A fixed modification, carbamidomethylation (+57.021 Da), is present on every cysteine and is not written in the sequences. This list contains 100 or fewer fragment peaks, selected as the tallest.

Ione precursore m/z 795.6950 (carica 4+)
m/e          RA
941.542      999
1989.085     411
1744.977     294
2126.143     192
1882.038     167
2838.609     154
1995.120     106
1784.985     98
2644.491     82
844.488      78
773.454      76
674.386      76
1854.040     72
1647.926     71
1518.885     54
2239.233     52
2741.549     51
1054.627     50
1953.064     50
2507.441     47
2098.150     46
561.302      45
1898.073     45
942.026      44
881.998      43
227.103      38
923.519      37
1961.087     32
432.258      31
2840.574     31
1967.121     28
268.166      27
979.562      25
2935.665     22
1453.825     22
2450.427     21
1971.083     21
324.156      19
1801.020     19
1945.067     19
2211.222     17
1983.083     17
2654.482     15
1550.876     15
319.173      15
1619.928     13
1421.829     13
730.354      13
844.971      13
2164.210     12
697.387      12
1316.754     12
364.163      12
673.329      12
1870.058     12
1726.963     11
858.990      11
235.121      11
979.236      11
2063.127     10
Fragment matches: 941.54: y9+, 1989.09: b18+, 1744.98: b16-H2O+, 2126.14: b19+, 2838.61: y26+, 2644.49: y24+, 844.49: y8+, 773.45: y7+, 674.39: y6+, 2239.23: b20+, 2741.55: y25+, 1054.63: y10+, 2507.44: y23+, 2098.15: a19+, 561.30: y5+, 882.00: b16++, 227.10: b2-H2O+, 1961.09: a18+, 432.26: y4+, 268.17: internal-PAV, 2935.67: y27+, 2450.43: y22+, 1971.08: b18-H2O+, 324.16: b3-H2O+, 2211.22: a20+, 319.17: y3+, 730.35: b7+, 364.16: internal-PEH, 673.33: b6+, 235.12: internal-PH
Interpretation: (ac)-TTPPPHGPEITLRPLLPEHLPAVLELGSR 0.99
Mass error: +0.2 ppm
Matched intensity: 74%
Backbone bonds with an ion: 16 of 28
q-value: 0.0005
Protein: Acetyltransferase (SRIMR7_36175, A0ABY3ZCU0)
Taxon: Streptomyces rimosus

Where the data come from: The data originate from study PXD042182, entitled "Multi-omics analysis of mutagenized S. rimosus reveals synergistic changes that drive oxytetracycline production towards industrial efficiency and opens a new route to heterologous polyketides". Sample origin: Streptomyces rimosus subsp. rimosus. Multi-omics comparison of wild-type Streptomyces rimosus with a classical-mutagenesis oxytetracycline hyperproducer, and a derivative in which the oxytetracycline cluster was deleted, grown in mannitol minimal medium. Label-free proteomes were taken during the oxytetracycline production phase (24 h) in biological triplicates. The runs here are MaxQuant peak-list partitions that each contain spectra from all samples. Conditions of this sample: material: cells. Digest: trypsin. Run on Q Exactive HF. These are deconvoluted peaks, so an ion of higher charge, the precursor included, can appear at its 1+ m/z.